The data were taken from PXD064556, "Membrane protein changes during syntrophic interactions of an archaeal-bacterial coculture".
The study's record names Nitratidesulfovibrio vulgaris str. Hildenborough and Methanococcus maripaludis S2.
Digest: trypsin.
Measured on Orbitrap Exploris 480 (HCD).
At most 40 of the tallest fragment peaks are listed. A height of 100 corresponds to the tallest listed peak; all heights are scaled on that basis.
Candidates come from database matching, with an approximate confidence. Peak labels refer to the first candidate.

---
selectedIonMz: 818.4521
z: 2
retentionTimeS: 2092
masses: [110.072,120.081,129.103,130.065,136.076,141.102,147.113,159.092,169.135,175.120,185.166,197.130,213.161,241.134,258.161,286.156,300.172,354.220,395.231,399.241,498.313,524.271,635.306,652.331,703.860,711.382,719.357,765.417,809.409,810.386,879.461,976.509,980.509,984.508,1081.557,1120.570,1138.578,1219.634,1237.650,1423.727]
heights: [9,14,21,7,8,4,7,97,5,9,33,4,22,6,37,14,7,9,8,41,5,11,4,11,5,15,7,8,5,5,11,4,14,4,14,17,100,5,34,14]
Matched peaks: y1 +K 147.113, y3 +TF 395.231, y4 +E 524.271, y5 +Q 652.331, y6 +L 765.417, y7 +N 879.461, y8 +T 980.509, y9 +T 1081.557, y10 +G 1138.578, y11 +V 1237.650, y12 +W 1423.727, b2 +VI 213.161, b3 +W 399.241, b4 +V 498.313, y1-H2O 129.103, y5-NH3 635.306, y10-H2O 1120.570, y11-H2O 1219.634, y12-NH3 2+ 703.860, a2 185.166, int. WV-CO 258.161, int. WV 286.156, int. IW 300.172, F immonium 120.081, W immonium 159.092
Proposed peptides:
#1 VIWVGTTNLQETFK, 0.90
Formula: C76H118N18O22; Calculated mass: 1634.8668 Da; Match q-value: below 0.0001; From protein: RNA 2',3'-cyclic phosphodiesterase (LigT, Q6LZL3); Position in protein: 83-96; Stretches of unproven order: V1-I2, T12-F13